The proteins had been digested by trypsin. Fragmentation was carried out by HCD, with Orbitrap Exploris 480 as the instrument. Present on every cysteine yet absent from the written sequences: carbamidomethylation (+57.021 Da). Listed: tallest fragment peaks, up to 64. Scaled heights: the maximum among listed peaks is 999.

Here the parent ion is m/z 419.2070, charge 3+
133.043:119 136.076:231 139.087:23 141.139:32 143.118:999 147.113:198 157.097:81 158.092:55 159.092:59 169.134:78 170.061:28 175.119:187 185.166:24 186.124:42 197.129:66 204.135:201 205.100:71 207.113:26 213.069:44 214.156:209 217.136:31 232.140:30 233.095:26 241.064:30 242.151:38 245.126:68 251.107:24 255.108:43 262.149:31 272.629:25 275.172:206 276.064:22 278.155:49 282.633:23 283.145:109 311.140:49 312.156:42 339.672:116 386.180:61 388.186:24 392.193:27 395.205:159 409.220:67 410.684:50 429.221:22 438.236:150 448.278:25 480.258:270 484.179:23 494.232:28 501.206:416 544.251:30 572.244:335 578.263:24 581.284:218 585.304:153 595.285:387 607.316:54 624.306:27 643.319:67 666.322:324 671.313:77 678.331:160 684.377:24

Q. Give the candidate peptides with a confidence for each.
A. DRNDAVFYAGK - firm, 99%

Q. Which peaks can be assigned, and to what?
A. 136.076 = immonium Y, 147.113 = y1, 186.124 = y2-18, 204.135 = y2, 251.107 = b4^2, 255.108 = b2-17, 275.172 = y3, 386.180 = b3, 438.236 = y4, 484.179 = b4-17, 501.206 = b4, 544.251 = a5, 572.244 = b5, 585.304 = y5, 643.319 = a6, 671.313 = b6, 684.377 = y6

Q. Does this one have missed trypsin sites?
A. The count is 1, after R2.

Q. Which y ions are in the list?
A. y1, y2, y3, y4, y5 and y6.

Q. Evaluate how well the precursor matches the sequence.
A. Error in ppm: -0.1 (calculated m/z 419.2070).

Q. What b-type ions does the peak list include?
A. b3, b4, b5 and b6.